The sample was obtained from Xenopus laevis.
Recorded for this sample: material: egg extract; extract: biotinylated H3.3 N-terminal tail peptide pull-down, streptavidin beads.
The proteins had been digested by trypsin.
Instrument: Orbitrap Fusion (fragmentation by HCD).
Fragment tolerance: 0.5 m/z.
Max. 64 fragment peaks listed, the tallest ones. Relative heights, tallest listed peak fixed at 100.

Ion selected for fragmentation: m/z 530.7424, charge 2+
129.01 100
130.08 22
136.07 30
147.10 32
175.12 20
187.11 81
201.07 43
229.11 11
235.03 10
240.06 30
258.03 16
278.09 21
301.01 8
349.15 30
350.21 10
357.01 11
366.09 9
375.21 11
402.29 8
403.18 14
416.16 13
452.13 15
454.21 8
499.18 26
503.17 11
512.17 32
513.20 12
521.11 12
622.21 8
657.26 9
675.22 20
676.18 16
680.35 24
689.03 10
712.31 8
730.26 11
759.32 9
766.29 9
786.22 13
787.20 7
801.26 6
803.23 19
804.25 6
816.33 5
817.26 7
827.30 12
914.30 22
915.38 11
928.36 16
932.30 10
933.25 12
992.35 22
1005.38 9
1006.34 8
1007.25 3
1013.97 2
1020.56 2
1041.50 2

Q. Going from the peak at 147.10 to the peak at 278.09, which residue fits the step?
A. The step is 130.99; methionine (M) has residue mass 131.04 and matches it.

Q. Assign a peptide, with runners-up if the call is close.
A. GAEQYYAMK, probability 99%

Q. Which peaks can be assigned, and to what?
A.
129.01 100 b2
130.08 22 ?
136.07 30 imm(Y)
147.10 32 y1
175.12 20 ?
187.11 81 ?
201.07 43 ?
229.11 11 ?
235.03 10 ?
240.06 30 b3-H2O
258.03 16 b3
278.09 21 y2
301.01 8 ?
349.15 30 y3
350.21 10 y3 M+1
357.01 11 ?
366.09 9 ?
375.21 11 ?
402.29 8 y6++
403.18 14 ?
416.16 13 ?
452.13 15 ?
454.21 8 ?
499.18 26 ?
503.17 11 ?
512.17 32 y4
513.20 12 y4 M+1
521.11 12 ?
622.21 8 ?
657.26 9 y5-H2O
675.22 20 y5
676.18 16 ?
680.35 24 ?
689.03 10 ?
712.31 8 b6
730.26 11 ?
759.32 9 ?
766.29 9 b7-NH3
786.22 13 ?
787.20 7 ?
801.26 6 ?
803.23 19 y6
804.25 6 y6 M+1
816.33 5 ?
817.26 7 ?
827.30 12 ?
914.30 22 b8
915.38 11 ?
928.36 16 ?
932.30 10 y7
933.25 12 ?
992.35 22 ?
1005.38 9 ?
1006.34 8 ?
1007.25 3 ?
1013.97 2 ?
1020.56 2 ?
1041.50 2 ?